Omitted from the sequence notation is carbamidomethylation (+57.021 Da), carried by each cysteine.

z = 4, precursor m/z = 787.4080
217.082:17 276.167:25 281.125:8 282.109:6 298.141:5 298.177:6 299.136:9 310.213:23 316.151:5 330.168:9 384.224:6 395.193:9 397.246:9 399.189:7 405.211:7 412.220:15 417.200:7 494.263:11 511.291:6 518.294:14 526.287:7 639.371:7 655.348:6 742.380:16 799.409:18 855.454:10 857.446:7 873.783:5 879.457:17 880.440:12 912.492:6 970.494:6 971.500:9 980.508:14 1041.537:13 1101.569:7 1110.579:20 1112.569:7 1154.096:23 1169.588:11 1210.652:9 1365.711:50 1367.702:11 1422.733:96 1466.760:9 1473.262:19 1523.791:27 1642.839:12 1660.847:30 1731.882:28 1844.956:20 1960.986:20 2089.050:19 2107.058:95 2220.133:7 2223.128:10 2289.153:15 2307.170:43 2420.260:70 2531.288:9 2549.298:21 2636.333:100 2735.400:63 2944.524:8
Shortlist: unassigned

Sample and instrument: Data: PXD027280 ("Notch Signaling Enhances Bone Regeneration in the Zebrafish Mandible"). The sample was obtained from Danio rerio. Conditions of this sample: material: regenerating mandible tissue. The digesting enzyme was trypsin. The instrument was Q Exactive HF. These are deconvoluted peaks, so an ion of higher charge, the precursor included, can appear at its 1+ m/z.